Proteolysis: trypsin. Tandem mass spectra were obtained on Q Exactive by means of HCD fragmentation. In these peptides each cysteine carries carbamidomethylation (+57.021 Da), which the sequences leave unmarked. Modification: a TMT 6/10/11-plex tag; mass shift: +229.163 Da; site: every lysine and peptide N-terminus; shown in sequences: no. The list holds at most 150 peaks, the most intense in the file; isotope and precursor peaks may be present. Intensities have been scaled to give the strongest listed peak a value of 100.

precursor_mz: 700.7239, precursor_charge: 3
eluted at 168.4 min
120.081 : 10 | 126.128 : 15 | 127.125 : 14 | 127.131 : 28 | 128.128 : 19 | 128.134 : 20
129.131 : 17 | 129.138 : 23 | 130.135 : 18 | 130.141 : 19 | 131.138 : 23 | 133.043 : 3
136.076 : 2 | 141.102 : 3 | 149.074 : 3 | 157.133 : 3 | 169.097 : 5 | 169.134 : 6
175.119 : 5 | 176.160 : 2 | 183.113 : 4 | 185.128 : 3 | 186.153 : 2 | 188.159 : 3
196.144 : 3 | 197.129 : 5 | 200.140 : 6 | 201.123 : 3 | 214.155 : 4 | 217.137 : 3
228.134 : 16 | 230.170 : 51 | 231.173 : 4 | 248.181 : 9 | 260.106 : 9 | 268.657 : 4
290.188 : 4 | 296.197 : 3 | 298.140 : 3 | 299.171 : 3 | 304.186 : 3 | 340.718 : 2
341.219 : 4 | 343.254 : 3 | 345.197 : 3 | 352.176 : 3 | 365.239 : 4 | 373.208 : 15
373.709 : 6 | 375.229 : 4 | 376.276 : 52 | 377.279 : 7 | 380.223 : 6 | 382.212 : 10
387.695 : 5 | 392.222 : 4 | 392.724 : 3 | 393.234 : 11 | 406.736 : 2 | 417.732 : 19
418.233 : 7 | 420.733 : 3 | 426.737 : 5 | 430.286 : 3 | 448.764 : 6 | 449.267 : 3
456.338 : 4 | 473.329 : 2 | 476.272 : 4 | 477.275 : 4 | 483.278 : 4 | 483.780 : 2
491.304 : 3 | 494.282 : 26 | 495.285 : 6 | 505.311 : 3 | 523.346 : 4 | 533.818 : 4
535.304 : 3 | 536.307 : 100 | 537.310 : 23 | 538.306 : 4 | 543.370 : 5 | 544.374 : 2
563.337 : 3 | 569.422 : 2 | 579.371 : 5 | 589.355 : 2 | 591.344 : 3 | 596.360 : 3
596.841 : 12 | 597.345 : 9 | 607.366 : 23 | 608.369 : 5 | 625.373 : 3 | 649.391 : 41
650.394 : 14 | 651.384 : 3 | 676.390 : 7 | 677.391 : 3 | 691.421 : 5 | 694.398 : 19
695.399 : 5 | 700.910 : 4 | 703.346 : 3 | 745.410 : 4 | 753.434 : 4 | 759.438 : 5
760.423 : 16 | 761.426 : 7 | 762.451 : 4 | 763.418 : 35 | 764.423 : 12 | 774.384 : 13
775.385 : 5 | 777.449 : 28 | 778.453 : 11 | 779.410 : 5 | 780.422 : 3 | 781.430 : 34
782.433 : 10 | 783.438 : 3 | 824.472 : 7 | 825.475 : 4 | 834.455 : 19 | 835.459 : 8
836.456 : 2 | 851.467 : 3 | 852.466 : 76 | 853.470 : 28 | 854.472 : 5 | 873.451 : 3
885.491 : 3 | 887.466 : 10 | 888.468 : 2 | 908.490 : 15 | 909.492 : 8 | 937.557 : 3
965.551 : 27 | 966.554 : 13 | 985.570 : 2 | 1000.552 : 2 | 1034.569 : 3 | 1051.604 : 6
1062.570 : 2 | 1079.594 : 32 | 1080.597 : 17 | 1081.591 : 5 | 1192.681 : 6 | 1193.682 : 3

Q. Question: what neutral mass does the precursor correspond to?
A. M = (m/z − 1.00728) × 3 = 2099.150 Da.

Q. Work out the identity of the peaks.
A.
y1 +K: 376.276
y2 +C: 536.307
y2++: 268.657
y3 +I: 649.391
y4 +Q: 777.449
y5 +M: 908.490
b1 +Y: 393.234
b2 +T: 494.282
b3 +I: 607.366
b4 +S: 694.398
b5 +S: 781.430
b6 +A: 852.466
b7 +L: 965.551
b8 +N: 1079.594
b9 +L: 1192.681
y4-H2O: 759.438
y4-NH3: 760.423
b2-H2O: 476.272
b3-H2O: 589.355
b4-H2O: 676.390
b5-H2O: 763.418
b6-H2O: 834.455
b8-NH3: 1062.570
a1: 365.239
a3: 579.371
a5: 753.434
a6: 824.472
a7: 937.557
a8: 1051.604
internal AL-CO: 157.133
internal IS-H2O: 183.113
internal AL: 185.128
internal LN-CO: 200.140
internal IS: 201.123
internal LN: 228.134
internal MQ: 260.106
internal ALN: 299.171
internal LNL: 341.219
imm C(cam): 133.043
imm Y: 136.076
cleaved tag: 230.170
reporter ion: 126.128
reporter ion: 127.125
reporter ion: 127.131
reporter ion: 128.128
reporter ion: 128.134
reporter ion: 129.131
reporter ion: 129.138
reporter ion: 130.135
reporter ion: 130.141
reporter ion: 131.138
cleaved tag iso1: 231.173
y1 iso1: 377.279
b2 iso1: 495.285
y2 iso1: 537.310
b3 iso1: 608.369
y3 iso1: 650.394
b4-H2O iso1: 677.391
b4 iso1: 695.399
y4-NH3 iso1: 761.426
b5-H2O iso1: 764.423
y4 iso1: 778.453
b5 iso1: 782.433
b5 iso2: 783.438
a6 iso1: 825.475
b6-H2O iso1: 835.459
b6-H2O iso2: 836.456
b6 iso1: 853.470
b6 iso2: 854.472
y5 iso1: 909.492
b7 iso1: 966.554
b8 iso1: 1080.597
b8 iso2: 1081.591
b9 iso1: 1193.682

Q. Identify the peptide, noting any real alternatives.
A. YTISSALNLMQICK [99%]